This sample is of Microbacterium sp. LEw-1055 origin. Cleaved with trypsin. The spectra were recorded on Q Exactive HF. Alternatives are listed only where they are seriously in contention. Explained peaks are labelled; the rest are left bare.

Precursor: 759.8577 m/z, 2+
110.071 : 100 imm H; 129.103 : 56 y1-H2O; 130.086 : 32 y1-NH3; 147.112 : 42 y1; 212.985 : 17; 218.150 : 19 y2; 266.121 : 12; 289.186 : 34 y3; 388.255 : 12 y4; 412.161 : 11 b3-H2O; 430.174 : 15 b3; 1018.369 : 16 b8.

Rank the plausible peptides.
EYHQESDEIVAAK
Assignment confidence: 0.99

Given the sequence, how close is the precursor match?
A theoretical m/z of 759.8572 puts the error at +0.7 ppm.

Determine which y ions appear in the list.
y1, y2, y3 and y4.